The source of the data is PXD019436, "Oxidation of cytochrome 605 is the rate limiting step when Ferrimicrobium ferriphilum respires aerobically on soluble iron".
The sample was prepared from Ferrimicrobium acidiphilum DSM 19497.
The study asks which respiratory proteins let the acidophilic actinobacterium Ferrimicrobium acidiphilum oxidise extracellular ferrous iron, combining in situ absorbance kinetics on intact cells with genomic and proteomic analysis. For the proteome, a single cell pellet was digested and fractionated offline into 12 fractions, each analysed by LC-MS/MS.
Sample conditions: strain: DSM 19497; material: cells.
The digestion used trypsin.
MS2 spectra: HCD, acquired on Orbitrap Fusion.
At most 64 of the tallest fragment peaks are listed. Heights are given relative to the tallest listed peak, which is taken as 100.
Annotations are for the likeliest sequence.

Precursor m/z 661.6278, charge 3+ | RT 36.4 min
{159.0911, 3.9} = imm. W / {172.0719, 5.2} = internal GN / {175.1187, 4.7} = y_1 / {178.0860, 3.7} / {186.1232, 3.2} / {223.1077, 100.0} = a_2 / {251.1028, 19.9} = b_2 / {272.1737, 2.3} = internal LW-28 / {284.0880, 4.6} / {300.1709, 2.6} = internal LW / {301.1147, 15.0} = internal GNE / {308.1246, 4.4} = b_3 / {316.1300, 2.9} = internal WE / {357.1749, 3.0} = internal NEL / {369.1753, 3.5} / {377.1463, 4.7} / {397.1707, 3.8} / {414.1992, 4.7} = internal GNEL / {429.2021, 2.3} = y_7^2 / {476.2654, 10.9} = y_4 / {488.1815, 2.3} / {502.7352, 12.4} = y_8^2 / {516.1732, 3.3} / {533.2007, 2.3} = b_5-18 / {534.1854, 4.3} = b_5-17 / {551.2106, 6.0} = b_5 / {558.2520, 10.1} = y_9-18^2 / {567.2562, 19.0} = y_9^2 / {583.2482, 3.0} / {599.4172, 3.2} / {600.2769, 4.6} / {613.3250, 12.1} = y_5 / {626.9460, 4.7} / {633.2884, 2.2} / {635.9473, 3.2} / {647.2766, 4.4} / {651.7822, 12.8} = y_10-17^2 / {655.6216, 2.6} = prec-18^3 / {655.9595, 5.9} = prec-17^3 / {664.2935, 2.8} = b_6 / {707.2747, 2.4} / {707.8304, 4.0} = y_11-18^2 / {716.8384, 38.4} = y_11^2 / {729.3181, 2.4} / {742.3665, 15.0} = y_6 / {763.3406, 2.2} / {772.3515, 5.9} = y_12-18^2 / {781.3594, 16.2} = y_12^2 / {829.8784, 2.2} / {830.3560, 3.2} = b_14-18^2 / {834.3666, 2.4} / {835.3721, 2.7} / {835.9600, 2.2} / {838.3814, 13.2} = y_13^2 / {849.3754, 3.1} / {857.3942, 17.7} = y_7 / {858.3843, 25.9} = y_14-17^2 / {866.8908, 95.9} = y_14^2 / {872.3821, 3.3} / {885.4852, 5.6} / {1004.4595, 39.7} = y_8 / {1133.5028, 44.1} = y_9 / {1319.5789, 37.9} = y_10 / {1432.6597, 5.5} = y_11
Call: SYGNELWEFDEHGLMR
Confidence in the match: very strong
Other candidates: none found
PTMs: none | Theoretical neutral mass: 1981.8629 Da | Precursor mass error: -0.7 ppm | Share of listed intensity explained: 88% | Protein match: SnoaL-like domain protein (FEAC_10700, A0A0D8FV33) | Location: 104-119 | Species: Ferrimicrobium acidiphilum | Measured neutral mass: 1981.862 Da